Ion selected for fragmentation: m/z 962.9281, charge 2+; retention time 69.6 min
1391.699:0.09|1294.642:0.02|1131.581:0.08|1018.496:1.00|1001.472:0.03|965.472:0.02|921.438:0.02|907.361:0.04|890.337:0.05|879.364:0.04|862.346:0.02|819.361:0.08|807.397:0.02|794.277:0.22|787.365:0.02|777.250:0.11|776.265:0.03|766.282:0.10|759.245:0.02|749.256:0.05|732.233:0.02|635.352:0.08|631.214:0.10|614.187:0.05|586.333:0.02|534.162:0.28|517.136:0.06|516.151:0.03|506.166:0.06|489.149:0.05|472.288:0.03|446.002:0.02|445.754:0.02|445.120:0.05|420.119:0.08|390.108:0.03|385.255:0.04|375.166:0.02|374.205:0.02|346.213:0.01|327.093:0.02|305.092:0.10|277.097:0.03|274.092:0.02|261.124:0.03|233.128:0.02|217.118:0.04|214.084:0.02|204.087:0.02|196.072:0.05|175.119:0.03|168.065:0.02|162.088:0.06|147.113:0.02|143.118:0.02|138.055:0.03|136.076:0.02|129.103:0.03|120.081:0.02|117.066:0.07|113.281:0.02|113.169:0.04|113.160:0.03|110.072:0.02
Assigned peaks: 117.066 (a1), 136.076 (imm(Y)), 175.119 (y1), 233.128 (internal PY-CO), 261.124 (internal PY), 277.097 (a2), 305.092 (b2), 374.205 (internal PYI), 375.166 (internal NPY), 385.255 (y3), 390.108 (internal C[Carbamidomethyl]DN), 420.119 (b3), 472.288 (y4), 506.166 (a4), 516.151 (b4-H2O), 517.136 (b4-NH3), 534.162 (b4), 614.187 (b5-NH3), 631.214 (b5), 635.352 (y5), 766.282 (a6), 776.265 (b6-H2O), 777.250 (b6-NH3), 794.277 (b6), 807.397 (y7), 879.364 (a7), 890.337 (b7-NH3), 907.361 (b7), 921.438 (y8), 1001.472 (y9-NH3), 1018.496 (y9), 1131.581 (y10), 1294.642 (y11), 1391.699 (y12)
Peptide: [Carbamidomethyl]-SC[Carbamidomethyl]DNPYIPNGDYSPLR (prob. 85%)
Calculated mass: 1923.8421 Da
Precursor mass error: -0.2 ppm
Explained intensity: 78%
Cleavages seen: 12 of 15
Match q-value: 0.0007
Protein match: Complement factor H (CFH, P08603)
Protein positions: 266-281
Protein's organism: Homo sapiens
Measured neutral mass: 1923.842 Da
Residues whose order the peaks leave open: S1-C2, G10-D11, P14-L15

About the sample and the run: The sample analysed here came from Homo sapiens. Sample conditions: material: blood plasma; clinical group: intubated premature infant with lung injury. Peptides were produced with trypsin as the protease. The instrument in this experiment was Q Exactive; ions were fragmented by HCD.